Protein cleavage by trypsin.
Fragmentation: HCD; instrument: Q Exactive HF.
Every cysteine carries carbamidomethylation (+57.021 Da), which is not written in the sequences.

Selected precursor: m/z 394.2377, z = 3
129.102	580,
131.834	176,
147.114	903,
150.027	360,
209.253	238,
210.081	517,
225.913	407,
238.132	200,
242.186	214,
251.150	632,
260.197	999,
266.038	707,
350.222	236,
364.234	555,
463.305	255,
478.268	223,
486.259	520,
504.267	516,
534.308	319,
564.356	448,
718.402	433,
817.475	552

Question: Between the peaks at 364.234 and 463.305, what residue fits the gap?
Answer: The gap comes to 99.071. The residue that fits is valine (V), residue mass 99.068.

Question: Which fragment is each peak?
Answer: y1+ = 147.114, y2+ = 260.197, y4+ = 504.267, y6+ = 718.402, y7+ = 817.475, y9++ = 534.308, b3+ = 364.234, b4+ = 463.305, b5+ = 564.356, y1-H2O+ = 129.102, y2-H2O+ = 242.186, y4-H2O+ = 486.259, internal LH = 251.150, internal LHV = 350.222

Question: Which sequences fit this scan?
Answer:
1. LLHVTLEDLK [0.99]